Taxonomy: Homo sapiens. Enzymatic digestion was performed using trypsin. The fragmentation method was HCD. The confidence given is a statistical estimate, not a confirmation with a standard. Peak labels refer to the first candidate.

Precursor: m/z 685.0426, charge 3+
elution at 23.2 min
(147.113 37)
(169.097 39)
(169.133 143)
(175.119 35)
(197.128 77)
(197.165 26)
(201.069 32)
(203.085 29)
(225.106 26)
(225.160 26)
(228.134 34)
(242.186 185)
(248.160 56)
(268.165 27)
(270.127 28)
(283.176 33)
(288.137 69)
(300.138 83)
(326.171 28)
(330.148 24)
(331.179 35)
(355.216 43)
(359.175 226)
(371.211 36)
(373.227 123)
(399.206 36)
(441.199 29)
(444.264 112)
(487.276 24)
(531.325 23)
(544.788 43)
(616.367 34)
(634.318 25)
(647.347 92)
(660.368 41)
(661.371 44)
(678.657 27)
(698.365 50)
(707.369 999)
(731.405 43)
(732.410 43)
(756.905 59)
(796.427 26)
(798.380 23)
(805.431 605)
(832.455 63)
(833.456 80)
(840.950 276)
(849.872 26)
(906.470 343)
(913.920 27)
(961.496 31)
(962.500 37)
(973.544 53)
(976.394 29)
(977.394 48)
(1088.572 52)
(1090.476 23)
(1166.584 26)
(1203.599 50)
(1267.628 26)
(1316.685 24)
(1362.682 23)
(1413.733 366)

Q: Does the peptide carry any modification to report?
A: No, nothing to report.

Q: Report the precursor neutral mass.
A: 2052.106 Da, which is the difference m/z − 1.00728 multiplied by 3.

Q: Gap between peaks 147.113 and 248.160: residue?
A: Observed 101.047, residue mass 101.048, matched to threonine (T).

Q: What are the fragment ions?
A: y1 +K = 147.113, y2 +T = 248.160, y6 = 616.367, y9 +SNR = 973.544, y9^2 = 487.276, y10 +D = 1088.572, y10^2 = 544.788, y11 +D = 1203.599, y12 +L = 1316.685, y13 +P = 1413.733, y13^2 = 707.369, y14^2 +V = 756.905, y15^2 +P = 805.431, y16^2 +A = 840.950, y17^2 +M = 906.470, y18^3 +K = 647.347, b2 +LK = 242.186, b3 +M = 373.227, b4 +A = 444.264, y13-H2O^2 = 698.365, y15-H2O^2 = 796.427, b2-NH3 = 225.160, b3-H2O = 355.216, AP internal = 169.097, PV-CO internal = 169.133, PV internal = 197.128, MA internal = 203.085, APV internal = 268.165, MAP internal = 300.138, PLD internal = 326.171, KMA internal = 331.179, MAPV internal = 399.206, PLDD internal = 441.199

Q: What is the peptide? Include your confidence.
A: LKMAPVPLDDSNRPASLTK
How sure: 99%
Also possible: n/a